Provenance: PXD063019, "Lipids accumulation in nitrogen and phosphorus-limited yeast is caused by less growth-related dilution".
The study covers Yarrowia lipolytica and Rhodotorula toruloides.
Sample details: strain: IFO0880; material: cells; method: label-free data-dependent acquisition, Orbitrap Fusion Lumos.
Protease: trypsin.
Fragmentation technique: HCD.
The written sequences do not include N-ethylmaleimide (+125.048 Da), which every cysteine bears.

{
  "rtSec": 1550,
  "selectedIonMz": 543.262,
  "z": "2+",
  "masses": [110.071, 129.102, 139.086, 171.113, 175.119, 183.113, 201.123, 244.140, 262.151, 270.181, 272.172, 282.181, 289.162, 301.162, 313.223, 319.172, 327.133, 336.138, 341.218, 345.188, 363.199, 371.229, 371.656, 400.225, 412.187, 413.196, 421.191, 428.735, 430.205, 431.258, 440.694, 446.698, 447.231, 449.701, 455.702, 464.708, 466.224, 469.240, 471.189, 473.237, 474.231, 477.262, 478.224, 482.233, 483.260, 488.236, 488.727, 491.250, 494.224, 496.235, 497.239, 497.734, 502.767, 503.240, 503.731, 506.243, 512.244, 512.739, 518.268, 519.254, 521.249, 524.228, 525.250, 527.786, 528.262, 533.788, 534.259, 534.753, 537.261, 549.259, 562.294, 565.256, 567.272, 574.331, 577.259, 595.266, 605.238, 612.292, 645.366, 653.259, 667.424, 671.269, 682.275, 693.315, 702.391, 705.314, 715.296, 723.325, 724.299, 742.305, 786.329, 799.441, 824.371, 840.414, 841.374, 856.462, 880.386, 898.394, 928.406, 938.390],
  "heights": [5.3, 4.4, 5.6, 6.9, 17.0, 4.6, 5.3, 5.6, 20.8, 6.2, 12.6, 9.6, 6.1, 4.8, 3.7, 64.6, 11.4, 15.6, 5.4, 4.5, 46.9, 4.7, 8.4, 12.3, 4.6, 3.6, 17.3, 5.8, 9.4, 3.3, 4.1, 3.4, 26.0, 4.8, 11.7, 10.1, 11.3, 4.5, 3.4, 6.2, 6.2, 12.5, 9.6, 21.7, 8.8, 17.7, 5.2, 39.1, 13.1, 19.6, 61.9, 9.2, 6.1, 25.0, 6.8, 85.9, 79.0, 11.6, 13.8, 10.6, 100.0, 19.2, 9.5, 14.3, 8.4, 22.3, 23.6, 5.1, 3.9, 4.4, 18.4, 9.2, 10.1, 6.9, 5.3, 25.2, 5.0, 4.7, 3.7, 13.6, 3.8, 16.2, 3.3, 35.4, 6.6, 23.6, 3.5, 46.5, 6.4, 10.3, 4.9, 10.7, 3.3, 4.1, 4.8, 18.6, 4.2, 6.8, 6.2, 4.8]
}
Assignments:
175.119 y1 +R
262.151 y2 +S
363.199 y3 +T
562.294 y5 +AQ
715.296 y6 +E[Cation:Al]
786.329 y7 +A
201.123 b2 +IS
371.229 b4 +VA
524.228 b5 +E[Cation:Al]
595.266 b6 +A
723.325 b7 +Q
824.371 b8 +T
244.140 y2-H2O
345.188 y3-H2O
474.231 y4-NH3
183.113 b2-H2O
282.181 b3-H2O
577.259 b6-H2O
705.314 b7-H2O
496.235 a5
567.272 a6
534.259 prec-H2O^2+
534.753 prec-NH3^2+
Peptide: ISVAEAQTSR with an aluminium ion in place of three protons (+23.958 Da) (unlocalised)
Est. probability: 90%
Measured neutral mass: 1084.509 Da